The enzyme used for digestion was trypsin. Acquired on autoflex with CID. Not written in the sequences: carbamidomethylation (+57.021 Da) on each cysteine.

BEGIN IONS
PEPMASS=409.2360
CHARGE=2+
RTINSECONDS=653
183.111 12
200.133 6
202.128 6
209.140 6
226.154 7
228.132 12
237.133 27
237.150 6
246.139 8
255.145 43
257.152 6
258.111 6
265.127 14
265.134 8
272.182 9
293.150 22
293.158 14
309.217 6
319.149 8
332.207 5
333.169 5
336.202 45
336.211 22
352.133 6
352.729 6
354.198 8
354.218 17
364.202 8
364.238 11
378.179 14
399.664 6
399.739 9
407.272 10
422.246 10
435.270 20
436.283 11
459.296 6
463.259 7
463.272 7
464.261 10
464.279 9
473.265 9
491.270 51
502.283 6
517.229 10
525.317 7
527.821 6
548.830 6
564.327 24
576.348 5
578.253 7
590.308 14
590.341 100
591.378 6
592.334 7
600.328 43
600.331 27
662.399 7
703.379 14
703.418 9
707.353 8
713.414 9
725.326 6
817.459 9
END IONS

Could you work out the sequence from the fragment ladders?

Charge 2+ and m/z 409.2360 put the neutral mass of the precursor at 816.457 Da.

The y series goes from the C-terminus, and its starting value is water plus a proton (19.018):
y2 255.145: +236.127 = a gap that may be H + V (this step gives no order)
y3 354.218: +99.073 = V
y4 491.270: +137.052 = H
y5 590.341: +99.071 = V
y6 703.418: +113.077 = L/I
Difference between MH+ and the last y ion: 114.05 = N

b ladder, read from the N-terminal end, beginning with a proton (1.007):
b2 228.132: +227.125 = a gap that may be A + R, or L/I + N, or Q + V (this step gives no order)
b4 464.261: +236.129 = a gap that may be H + V (this step gives no order)
b6 662.399: +198.138 = maybe V + V
Delta (MH+ - H2O - last b): 137.06 = H

Joining the ladders at b 662.399 and y 255.145: 99.07 = V

The spectrum matches NIVHVVH, whose calculated mass is 816.461 Da. Caveat: nothing in these steps tells L from I.

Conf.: 0.99
Labelled peaks: 590.341 -> y5, 491.270 -> y4, 336.202 -> y3-H2O, 255.145 -> y2, 237.133 -> y2-H2O, 435.270 -> internal-VHVV, 354.218 -> y3, 228.132 -> b2, 464.261 -> b4, 703.418 -> y6, 246.139 -> y4 2+, 662.399 -> b6